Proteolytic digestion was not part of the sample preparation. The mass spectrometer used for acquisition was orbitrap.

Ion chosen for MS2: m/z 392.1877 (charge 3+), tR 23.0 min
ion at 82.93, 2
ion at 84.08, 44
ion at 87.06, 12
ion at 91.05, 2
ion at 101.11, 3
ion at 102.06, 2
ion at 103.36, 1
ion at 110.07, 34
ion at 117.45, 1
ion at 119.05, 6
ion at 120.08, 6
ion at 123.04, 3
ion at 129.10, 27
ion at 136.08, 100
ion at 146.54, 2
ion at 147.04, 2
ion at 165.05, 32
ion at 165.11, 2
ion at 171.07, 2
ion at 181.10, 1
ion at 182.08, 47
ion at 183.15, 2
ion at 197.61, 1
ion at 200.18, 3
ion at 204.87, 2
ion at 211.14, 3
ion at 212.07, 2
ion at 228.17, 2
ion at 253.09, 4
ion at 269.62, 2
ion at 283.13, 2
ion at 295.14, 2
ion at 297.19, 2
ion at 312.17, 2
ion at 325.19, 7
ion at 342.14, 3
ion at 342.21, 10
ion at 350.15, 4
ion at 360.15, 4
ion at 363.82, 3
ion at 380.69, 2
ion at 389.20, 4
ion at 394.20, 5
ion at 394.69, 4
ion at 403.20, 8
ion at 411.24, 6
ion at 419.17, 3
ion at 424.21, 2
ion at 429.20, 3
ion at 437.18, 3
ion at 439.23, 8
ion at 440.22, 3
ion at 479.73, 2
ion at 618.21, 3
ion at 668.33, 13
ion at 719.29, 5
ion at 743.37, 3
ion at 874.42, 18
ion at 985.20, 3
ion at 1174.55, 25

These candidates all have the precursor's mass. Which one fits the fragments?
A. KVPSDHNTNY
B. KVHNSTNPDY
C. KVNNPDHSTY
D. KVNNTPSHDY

The answer is C. Totals of matched b and y ions: 3 for A, 2 for B, 8 for C and 5 for D.

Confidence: 99%
Matched peaks: 136.08 (imm Y) | 182.08 (y1) | 84.08 (imm K-NH3) | 110.07 (imm H) | 1174.55 (precursor) | 874.42 (b8-H2O) | 668.33 (b6) | 87.06 (imm N) | 342.21 (b3) | 403.20 (b7++) | 439.23 (b4-NH3) | 325.19 (b3-NH3) | 719.29 (y6) | 253.09 (int DH) | 394.69 (b7-NH3++) | 350.15 (int PDH) | 360.15 (y6++) | 101.11 (a1) | 437.18 (int PDHS) | 211.14 (b2-NH3) | 200.18 (a2) | 283.13 (y2) | 228.17 (b2)